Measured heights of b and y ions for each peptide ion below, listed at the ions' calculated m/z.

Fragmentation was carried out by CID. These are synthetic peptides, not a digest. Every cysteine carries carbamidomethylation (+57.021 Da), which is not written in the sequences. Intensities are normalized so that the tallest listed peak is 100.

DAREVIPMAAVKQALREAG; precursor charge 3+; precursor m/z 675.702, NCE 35
276.119 / 1 y3
286.145 / 1 b5^2
343.172 / 4 b3
391.214 / 12 b7^2
432.220 / 13 y4
436.751 / 17 y8^2
456.734 / 10 b8^2
472.215 / 4 b4
486.285 / 10 y9^2
492.253 / 41 b9^2
521.804 / 7 y10^2
527.771 / 33 b10^2
545.304 / 22 y5
557.322 / 6 y11^2
571.283 / 10 b5
577.305 / 6 b11^2
616.341 / 40 y6
622.843 / 2 y12^2
641.353 / 33 b12^2
671.369 / 1 y13^2
684.367 / 35 b6
705.382 / 12 b13^2
740.901 / 8 b14^2
744.400 / 100 y7
777.445 / 4 y15^2
781.420 / 1 b7
797.443 / 15 b15^2
841.967 / 8 y16^2
872.495 / 57 y8
875.493 / 7 b16^2
912.461 / 14 b8
920.017 / 1 y17^2
955.536 / 2 y18^2
971.563 / 15 y9
975.533 / 1 b18^2
983.498 / 14 b9
1042.600 / 7 y10
1054.535 / 37 b10
1113.637 / 4 y11
1153.603 / 36 b11
1244.678 / 1 y12
1281.698 / 3 b12
1341.731 / 1 y13

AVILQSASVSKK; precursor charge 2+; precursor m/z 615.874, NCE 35
275.208 / 3 y2
284.197 / 34 b3
310.192 / 1 y6^2
362.240 / 11 y3
397.281 / 10 b4
417.738 / 6 y8^2
461.308 / 6 y4
474.280 / 32 y9^2
525.340 / 4 b5
530.822 / 100 y10^2
548.340 / 17 y5
580.356 / 8 y11^2
619.377 / 2 y6
683.409 / 2 b7
706.409 / 74 y7
770.441 / 2 b8
834.468 / 72 y8
869.509 / 2 b9
947.552 / 58 y9
956.541 / 2 b10
1060.636 / 20 y10
1084.636 / 2 b11
1159.704 / 1 y11

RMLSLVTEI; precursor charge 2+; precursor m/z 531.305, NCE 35
261.145 / 12 y2
288.149 / 1 b2
301.178 / 1 b5^2
350.712 / 5 b6^2
362.192 / 51 y3
401.233 / 12 b3
401.236 / 12 b7^2
461.261 / 12 y4
465.758 / 81 b8^2
488.265 / 3 b4
574.345 / 2 y5
601.349 / 18 b5
661.377 / 3 y6
700.417 / 100 b6
774.461 / 1 y7
801.465 / 42 b7
905.501 / 1 y8
930.508 / 51 b8

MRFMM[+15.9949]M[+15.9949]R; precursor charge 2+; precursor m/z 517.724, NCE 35
175.119 / 100 y1
288.149 / 63 b2
322.154 / 5 y2
357.150 / 11 b5^2
374.153 / 7 y5^2
430.668 / 12 b6^2
435.217 / 71 b3
452.204 / 26 y6^2
469.190 / 7 y3
566.258 / 17 b4
600.230 / 13 y4
713.293 / 27 b5
747.299 / 79 y5
860.329 / 53 b6

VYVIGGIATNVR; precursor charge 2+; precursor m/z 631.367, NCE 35
263.139 / 33 b2
274.187 / 7 y2
362.207 / 48 b3
388.230 / 18 y3
394.225 / 1 y8^2
450.767 / 3 y9^2
475.292 / 22 b4
489.278 / 40 y4
500.301 / 31 y10^2
532.313 / 24 b5
560.315 / 55 y5
581.833 / 6 y11^2
589.334 / 13 b6
673.399 / 13 y6
702.419 / 38 b7
730.421 / 47 y7
773.456 / 29 b8
787.442 / 100 y8
874.503 / 9 b9
900.526 / 69 y9
988.546 / 5 b10
999.595 / 26 y10
1087.615 / 7 b11
1162.658 / 1 y11

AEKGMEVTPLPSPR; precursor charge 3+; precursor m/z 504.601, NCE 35
175.119 / 1 y1
180.106 / 1 y3^2
201.087 / 2 b2
228.632 / 8 y4^2
259.126 / 1 b5^2
272.172 / 1 y2
285.174 / 1 y5^2
323.647 / 1 b6^2
329.182 / 2 b3
333.700 / 100 y6^2
359.204 / 3 y3
373.181 / 3 b7^2
384.224 / 18 y7^2
386.203 / 1 b4
423.705 / 61 b8^2
433.758 / 1 y8^2
456.257 / 83 y4
472.231 / 7 b9^2
498.280 / 5 y9^2
517.244 / 1 b5
528.773 / 34 b10^2
563.800 / 1 y10^2
569.341 / 4 y5
577.300 / 1 b11^2
592.311 / 1 y11^2
620.816 / 1 b12^2
646.286 / 6 b6
666.393 / 64 y6
669.342 / 1 b13^2
720.879 / 1 y13^2
745.355 / 11 b7
767.441 / 3 y7
846.403 / 42 b8
866.509 / 1 y8
1056.539 / 2 b10

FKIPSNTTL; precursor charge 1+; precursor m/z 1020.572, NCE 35
334.197 / 1 y3
389.255 / 2 b3
448.240 / 4 y4
486.307 / 1 b4
535.272 / 1 y5
573.340 / 1 b5
632.325 / 100 y6
687.382 / 3 b6
745.409 / 28 y7
788.430 / 10 b7
873.504 / 1 y8
889.478 / 16 b8

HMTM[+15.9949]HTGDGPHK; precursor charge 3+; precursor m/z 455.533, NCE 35
147.113 / 6 y1
191.116 / 1 y3^2
269.107 / 11 b2
277.140 / 4 y5^2
284.172 / 2 y2
305.651 / 3 y6^2
327.628 / 14 b5^2
356.175 / 21 y7^2
378.152 / 100 b6^2
381.224 / 7 y3
406.663 / 9 b7^2
464.176 / 3 b8^2
517.190 / 8 b4
553.273 / 1 y5
609.743 / 26 b11^2
610.294 / 38 y6
614.266 / 19 y11^2
654.249 / 7 b5
711.342 / 5 y7
755.296 / 2 b6
812.318 / 1 b7
848.401 / 1 y8

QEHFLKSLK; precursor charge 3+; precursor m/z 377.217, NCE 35
147.113 / 12 y1
174.118 / 3 y3^2
198.087 / 1 b3^2
258.108 / 13 b2
271.622 / 5 b4^2
294.708 / 9 y5^2
347.229 / 12 y3
368.242 / 70 y6^2
392.211 / 1 b6^2
395.167 / 13 b3
435.727 / 31 b7^2
436.771 / 97 y7^2
475.324 / 22 y4
492.269 / 100 b8^2
501.293 / 41 y8^2
542.236 / 3 b4
588.408 / 5 y5
655.320 / 3 b5
735.476 / 1 y6
783.415 / 1 b6

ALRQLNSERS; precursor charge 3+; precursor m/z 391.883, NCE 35
171.118 / 1 b3^2
185.128 / 15 b2
235.148 / 3 b4^2
239.616 / 6 y4^2
262.151 / 11 y2
291.690 / 20 b5^2
296.638 / 9 y5^2
341.230 / 4 b3
348.711 / 35 b6^2
353.180 / 4 y6^2
391.194 / 1 y3
392.227 / 1 b7^2
417.209 / 1 y7^2
456.749 / 1 b8^2
469.288 / 13 b4
478.226 / 84 y4
495.260 / 100 y8^2
534.799 / 6 b9^2
551.802 / 11 y9^2
582.372 / 16 b5
592.269 / 34 y5
696.415 / 5 b6
705.353 / 1 y6
783.447 / 1 b7
833.411 / 1 y7

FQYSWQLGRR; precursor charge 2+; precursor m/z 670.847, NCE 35
276.134 / 68 b2
315.196 / 9 y5^2
331.220 / 6 y2
388.242 / 16 y3
408.235 / 15 y6^2
439.198 / 21 b3
451.751 / 24 y7^2
501.326 / 11 y4
526.230 / 22 b4
533.283 / 62 y8^2
583.791 / 27 b9^2
597.312 / 44 y9^2
629.384 / 33 y5
840.367 / 19 b6
902.495 / 13 y7
953.452 / 24 b7
1010.473 / 1 b8
1065.559 / 20 y8
1166.574 / 100 b9
1193.617 / 37 y9

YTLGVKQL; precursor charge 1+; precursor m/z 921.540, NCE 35
260.160 / 1 y2
265.118 / 1 b2
378.202 / 1 b3
388.255 / 32 y3
435.224 / 6 b4
487.324 / 4 y4
534.292 / 32 b5
544.345 / 16 y5
657.429 / 28 y6
662.387 / 22 b6
758.477 / 3 y7
790.446 / 100 b7

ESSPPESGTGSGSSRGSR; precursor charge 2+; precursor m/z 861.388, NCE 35
319.172 / 4 y3
401.167 / 1 b4
475.274 / 1 y4
476.234 / 1 y10^2
504.745 / 1 y11^2
548.260 / 36 y12^2
562.306 / 1 y5
612.782 / 2 y13^2
627.262 / 1 b6
649.338 / 1 y6
661.308 / 3 y14^2
702.305 / 3 b15^2
706.359 / 1 y7
709.835 / 43 y15^2
714.294 / 2 b7
753.351 / 12 y16^2
771.316 / 2 b8
774.332 / 1 b17^2
793.391 / 1 y8
796.867 / 100 y17^2
1008.482 / 2 y11
1016.417 / 1 b11
1095.514 / 9 y12
1224.556 / 1 y13
1247.502 / 1 b14
1321.609 / 3 y14
1403.603 / 7 b15
1418.662 / 1 y15
1547.657 / 5 b17

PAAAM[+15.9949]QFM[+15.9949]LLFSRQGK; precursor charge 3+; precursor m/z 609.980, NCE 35
204.134 / 1 y2
240.134 / 7 b3
288.167 / 3 y5^2
311.171 / 4 b4
332.193 / 2 y3
361.701 / 6 y6^2
418.243 / 6 y7^2
458.207 / 4 b5
488.294 / 5 y4
548.303 / 8 y9^2
575.326 / 18 y5
586.265 / 14 b6
621.837 / 5 y10^2
685.866 / 8 y11^2
722.394 / 26 y6
733.334 / 5 b7
748.873 / 5 b13^2
759.384 / 19 y12^2
794.902 / 27 y13^2
812.902 / 4 b14^2
830.421 / 100 y14^2
835.478 / 9 y7
841.413 / 5 b15^2
865.939 / 40 y15^2
880.369 / 9 b8
948.562 / 4 y8
993.453 / 16 b9
1095.598 / 1 y9
1106.537 / 1 b10
1242.666 / 1 y10
1253.606 / 1 b11
1370.725 / 1 y11
1496.739 / 1 b13
1517.760 / 1 y12